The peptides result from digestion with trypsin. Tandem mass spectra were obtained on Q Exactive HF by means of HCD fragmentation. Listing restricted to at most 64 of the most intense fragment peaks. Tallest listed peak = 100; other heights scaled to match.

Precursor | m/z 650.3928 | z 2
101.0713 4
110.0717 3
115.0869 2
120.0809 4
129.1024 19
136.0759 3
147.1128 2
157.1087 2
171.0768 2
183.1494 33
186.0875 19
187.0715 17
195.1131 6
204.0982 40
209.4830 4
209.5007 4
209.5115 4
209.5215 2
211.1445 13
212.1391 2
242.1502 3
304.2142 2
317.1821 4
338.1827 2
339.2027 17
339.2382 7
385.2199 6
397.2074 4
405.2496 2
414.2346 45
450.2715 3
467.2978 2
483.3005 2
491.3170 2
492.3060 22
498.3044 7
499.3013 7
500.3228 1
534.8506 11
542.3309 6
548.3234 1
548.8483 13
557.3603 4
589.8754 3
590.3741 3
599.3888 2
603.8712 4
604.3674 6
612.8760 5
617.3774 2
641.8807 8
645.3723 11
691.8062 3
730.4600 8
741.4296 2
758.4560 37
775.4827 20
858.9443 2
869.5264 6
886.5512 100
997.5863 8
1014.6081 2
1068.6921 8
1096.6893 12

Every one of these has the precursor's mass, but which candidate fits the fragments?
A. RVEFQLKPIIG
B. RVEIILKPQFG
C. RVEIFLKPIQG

Option C. The matched b and y ions number 2 for A, 3 for B and 13 for C.

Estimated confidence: 99%
Identified fragments: 204.10 -> y2, 317.18 -> y3, 414.23 -> y4, 542.33 -> y5, 385.22 -> b3, 498.30 -> b4, 645.37 -> b5, 758.46 -> b6, 886.55 -> b7, 492.31 -> b8^2, 1096.69 -> b9, 548.85 -> b9^2, 612.88 -> b10^2, 186.09 -> y2-H2O, 187.07 -> y2-NH3, 397.21 -> y4-NH3, 741.43 -> b6-NH3, 869.53 -> b7-NH3, 483.30 -> b8-H2O^2, 603.87 -> b10-H2O^2, 604.37 -> b10-NH3^2, 617.38 -> a5, 730.46 -> a6, 1068.69 -> a9, 641.88 -> precursor-NH3^2, 183.15 -> internal-PI-CO, 211.14 -> internal-PI, 242.15 -> internal-IQ, 339.20 -> internal-PIQ, 339.24 -> internal-LKP, 467.30 -> internal-KPIQ, 101.07 -> Imm-Q, 120.08 -> Imm-F